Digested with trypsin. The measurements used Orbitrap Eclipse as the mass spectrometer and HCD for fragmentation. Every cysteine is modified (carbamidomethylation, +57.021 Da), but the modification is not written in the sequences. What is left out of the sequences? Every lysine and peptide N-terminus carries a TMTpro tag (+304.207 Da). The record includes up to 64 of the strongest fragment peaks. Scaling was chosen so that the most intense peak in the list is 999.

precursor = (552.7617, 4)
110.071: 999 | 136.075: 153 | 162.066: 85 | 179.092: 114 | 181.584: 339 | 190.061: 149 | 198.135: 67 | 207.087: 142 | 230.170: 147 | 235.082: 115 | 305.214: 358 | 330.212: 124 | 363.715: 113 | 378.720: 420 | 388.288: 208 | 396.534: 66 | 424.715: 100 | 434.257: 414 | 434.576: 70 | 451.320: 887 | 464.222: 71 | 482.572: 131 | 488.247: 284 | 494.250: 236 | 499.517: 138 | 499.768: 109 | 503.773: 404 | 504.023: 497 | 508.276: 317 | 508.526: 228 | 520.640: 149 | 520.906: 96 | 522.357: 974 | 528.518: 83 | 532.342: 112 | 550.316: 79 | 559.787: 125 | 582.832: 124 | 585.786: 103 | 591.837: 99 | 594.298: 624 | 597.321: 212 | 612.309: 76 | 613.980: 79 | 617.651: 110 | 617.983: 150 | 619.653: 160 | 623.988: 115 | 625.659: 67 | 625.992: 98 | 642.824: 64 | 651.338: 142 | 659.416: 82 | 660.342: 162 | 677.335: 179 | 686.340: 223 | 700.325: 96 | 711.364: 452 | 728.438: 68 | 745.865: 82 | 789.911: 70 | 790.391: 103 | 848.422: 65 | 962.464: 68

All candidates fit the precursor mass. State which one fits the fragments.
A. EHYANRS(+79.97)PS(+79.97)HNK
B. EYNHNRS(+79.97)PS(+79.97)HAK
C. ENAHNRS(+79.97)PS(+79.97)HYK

EYNHNRS(+79.97)PS(+79.97)HAK, choice B. Matching b and y ions: 2 for A, 11 for B and 2 for C.

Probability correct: 99%
Peak identities: 451.320 is y1, 522.357 is y2, 659.416 is y3, 330.212 is y3++, 434.257 is b1, 597.321 is b2, 711.364 is b3, 848.422 is b4, 424.715 is b4++, 962.464 is b5, 559.787 is b6++, 728.438 is y4-H3PO4, 594.298 is b7-H3PO4++, 642.824 is b8-H3PO4++, 110.071 is H immonium, 136.075 is Y immonium, 305.214 is cleaved tag